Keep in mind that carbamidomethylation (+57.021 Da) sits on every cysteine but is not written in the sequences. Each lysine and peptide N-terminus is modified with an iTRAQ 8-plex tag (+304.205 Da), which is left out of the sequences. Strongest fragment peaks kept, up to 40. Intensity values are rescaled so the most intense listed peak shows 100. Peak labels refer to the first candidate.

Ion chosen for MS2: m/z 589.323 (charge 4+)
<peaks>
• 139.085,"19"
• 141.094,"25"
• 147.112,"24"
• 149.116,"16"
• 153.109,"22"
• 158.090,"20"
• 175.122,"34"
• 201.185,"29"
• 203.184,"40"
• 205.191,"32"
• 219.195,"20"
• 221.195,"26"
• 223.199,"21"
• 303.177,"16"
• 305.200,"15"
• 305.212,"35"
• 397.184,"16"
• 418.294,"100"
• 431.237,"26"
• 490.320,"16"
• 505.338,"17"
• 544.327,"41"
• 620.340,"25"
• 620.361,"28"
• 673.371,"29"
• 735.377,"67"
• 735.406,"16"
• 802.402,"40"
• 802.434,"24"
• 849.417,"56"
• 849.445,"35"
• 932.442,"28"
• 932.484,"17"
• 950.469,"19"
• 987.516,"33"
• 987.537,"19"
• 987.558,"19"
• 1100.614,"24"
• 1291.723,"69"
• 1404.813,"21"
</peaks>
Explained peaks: 175.122 y1; 303.177 y2; 431.237 y3; 544.327 y4; 673.371 y5; 802.402 y6; 1291.723 y8; 1404.813 y9; 418.294 b1; 505.338 b2; 620.361 b3; 735.377 b4; 849.417 b5; 950.469 b6; 158.090 y1-NH3; 305.212 tag ion
Sequences that fit: {"LSDDNTIGKEEIQQR": 0.99}
Modifications: only the fixed ones | Molecular formula: C85[13C]14H168N28[15N]2O35 | Calculated monoisotopic mass: 2353.2699 Da | Share of listed intensity explained: 52% | Bond coverage: 13 of 14 | Protein: Spectrin alpha, non-erythrocytic 1 (SPTAN1, A0ABI8AFI9) | Species: Felis catus | Stretches of unproven order: G8-K9

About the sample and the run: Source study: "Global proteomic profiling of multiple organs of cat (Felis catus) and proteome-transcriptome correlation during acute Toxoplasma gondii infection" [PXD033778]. Organism of origin: Felis catus. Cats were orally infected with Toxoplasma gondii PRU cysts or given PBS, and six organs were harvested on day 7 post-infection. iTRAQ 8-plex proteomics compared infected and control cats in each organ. Experimental condition: time: 7 days post-infection. Digestion protease: trypsin. The measurements were made on TripleTOF 5600.